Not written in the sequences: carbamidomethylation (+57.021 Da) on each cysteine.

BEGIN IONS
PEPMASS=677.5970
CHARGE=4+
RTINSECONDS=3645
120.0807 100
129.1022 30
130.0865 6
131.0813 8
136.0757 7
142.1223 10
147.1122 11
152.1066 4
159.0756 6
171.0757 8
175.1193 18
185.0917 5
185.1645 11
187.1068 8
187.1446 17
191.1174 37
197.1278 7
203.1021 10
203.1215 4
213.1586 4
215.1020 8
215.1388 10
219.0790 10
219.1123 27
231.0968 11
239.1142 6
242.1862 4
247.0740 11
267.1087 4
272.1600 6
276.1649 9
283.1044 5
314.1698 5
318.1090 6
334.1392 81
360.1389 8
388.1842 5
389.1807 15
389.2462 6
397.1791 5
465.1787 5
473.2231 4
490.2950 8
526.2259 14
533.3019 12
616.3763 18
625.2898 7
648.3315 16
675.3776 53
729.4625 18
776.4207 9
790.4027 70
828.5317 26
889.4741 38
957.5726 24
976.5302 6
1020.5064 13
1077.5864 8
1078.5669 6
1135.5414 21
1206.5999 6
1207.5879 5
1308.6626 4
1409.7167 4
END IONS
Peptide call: ITEEIKDGEGNITTETSLKDTTVGR 90%
Monoisotopic mass: 2706.3559 Da | Precursor mass error: +1.1 ppm | Matched intensity: 11% | Bond coverage: 8 of 24 | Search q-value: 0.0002 | Source protein: DNA-directed RNA polymerase subunit beta' (rpoC, B4EYU8) | Protein positions: 552-576 | Organism: Proteus mirabilis | Order not fixed by the main ion series: I1-T2, I5-E15, S17-L18, T21-G24
Assignments: 175.12 y1; 533.30 y5; 648.33 y6; 776.42 y7; 976.53 y9; 1077.59 y10; 215.14 b2; 473.22 b4; 197.13 b2-H2O; 187.14 a2
Likely co-fragmented peptide: FADMVDGQTITR, charge 2, m/z 677.33; its peaks: 219.11 b2; 276.16 y2; 334.14 b3; 465.18 b4; 490.30 y4; 675.38 y6; 790.40 y7; 889.47 y8; 1020.51 y9; 1135.54 y10

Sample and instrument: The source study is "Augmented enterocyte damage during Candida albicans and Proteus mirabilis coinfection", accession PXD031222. Species in the dataset: Candida albicans and Proteus mirabilis HI4320. Sample details: strain: HI4320; medium: KBM cell culture medium; treatment: none (unconditioned medium); time: 5 h. Digestion protease: trypsin. The mass spectrometer was Q Exactive HF.